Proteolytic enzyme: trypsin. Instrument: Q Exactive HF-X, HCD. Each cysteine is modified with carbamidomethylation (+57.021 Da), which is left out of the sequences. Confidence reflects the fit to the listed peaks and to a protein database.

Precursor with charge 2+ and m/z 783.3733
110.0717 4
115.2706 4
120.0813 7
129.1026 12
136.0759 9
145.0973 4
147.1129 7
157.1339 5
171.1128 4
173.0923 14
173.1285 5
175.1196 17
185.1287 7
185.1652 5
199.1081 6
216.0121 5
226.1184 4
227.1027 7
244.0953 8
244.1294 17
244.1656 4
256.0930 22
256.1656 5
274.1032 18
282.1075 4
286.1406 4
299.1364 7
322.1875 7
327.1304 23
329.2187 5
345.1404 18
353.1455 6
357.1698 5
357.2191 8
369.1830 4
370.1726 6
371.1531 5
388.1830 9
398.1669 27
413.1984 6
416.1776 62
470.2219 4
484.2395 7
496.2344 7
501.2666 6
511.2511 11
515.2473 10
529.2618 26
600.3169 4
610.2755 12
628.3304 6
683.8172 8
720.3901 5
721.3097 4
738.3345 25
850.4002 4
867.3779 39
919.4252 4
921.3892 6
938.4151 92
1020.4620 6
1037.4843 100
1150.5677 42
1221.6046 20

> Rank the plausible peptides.
GDTAAIVAEQNCFR[Methyl]
Confidence: secure, 99%

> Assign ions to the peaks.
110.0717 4 none
115.2706 4 none
120.0813 7 imm(F)
129.1026 12 none
136.0759 9 none
145.0973 4 internal TA-CO
147.1129 7 none
157.1339 5 internal AI-CO
171.1128 4 internal VA
173.0923 14 internal TA
173.1285 5 none
175.1196 17 none
185.1287 7 internal AI
185.1652 5 none
199.1081 6 none
216.0121 5 none
226.1184 4 internal TAA-H2O
227.1027 7 none
244.0953 8 none
244.1294 17 internal TAA
244.1656 4 none
256.0930 22 b3-H2O
256.1656 5 internal AAI
274.1032 18 b3
282.1075 4 none
286.1406 4 none
299.1364 7 none
322.1875 7 none
327.1304 23 b4-H2O
329.2187 5 none
345.1404 18 b4
353.1455 6 none
357.1698 5 none
357.2191 8 none
369.1830 4 none
370.1726 6 none
371.1531 5 none
388.1830 9 a5
398.1669 27 b5-H2O
413.1984 6 none
416.1776 62 b5
470.2219 4 none
484.2395 7 none
496.2344 7 y3
501.2666 6 a6
511.2511 11 b6-H2O
515.2473 10 none
529.2618 26 b6
600.3169 4 none
610.2755 12 y4
628.3304 6 b7
683.8172 8 none
720.3901 5 none
721.3097 4 y5-NH3
738.3345 25 y5
850.4002 4 none
867.3779 39 y6
919.4252 4 none
921.3892 6 y7-NH3
938.4151 92 y7
1020.4620 6 y8-NH3
1037.4843 100 y8
1150.5677 42 y9
1221.6046 20 y10

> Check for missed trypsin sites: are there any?
Zero missed sites.

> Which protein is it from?
Imm downregulated 23 (Esi_0085_0010, D7G7Q2), residues 99 to 112.